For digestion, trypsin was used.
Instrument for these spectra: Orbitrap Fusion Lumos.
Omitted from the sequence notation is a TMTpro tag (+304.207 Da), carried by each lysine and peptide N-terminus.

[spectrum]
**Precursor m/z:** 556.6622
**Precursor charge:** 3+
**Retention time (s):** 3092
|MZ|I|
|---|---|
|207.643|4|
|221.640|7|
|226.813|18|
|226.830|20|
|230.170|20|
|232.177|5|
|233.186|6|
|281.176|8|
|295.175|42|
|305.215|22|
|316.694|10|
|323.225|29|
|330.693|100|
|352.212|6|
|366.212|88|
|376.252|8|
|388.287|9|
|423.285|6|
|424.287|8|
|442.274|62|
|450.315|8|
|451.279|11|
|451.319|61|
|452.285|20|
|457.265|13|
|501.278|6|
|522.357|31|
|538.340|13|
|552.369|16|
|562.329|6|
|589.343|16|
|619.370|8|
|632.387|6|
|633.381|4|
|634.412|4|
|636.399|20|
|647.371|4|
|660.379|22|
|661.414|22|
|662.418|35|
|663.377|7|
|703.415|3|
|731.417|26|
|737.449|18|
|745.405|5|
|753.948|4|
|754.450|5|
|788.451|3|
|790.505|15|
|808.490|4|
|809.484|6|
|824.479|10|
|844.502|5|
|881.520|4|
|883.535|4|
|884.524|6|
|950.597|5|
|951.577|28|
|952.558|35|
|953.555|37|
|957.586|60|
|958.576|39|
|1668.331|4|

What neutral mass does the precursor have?
Mass (neutral) 1666.965 Da, computed as (m/z − 1.00728) × 3.

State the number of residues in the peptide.
Residues: 10.

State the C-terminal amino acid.
Lysine (K).

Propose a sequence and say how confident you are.
HFAALSTNAK 0.99

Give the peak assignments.
451.319 = y1, 522.357 = y2, 636.399 = y3, 737.449 = y4, 824.479 = y5, 442.274 = b1, 221.640 = b1^2+, 589.343 = b2, 295.175 = b2^2+, 660.379 = b3, 330.693 = b3^2+, 731.417 = b4, 366.212 = b4^2+, 844.502 = b5, 619.370 = y3-NH3, 457.265 = b6-H2O^2+, 632.387 = a3, 305.215 = intact tag

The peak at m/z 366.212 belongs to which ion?
Ion b4^2+ is the peak at m/z 366.212: the first 4 residues (HFAA), charge 2+.

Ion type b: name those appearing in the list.
b1, b2, b3, b4 and b5.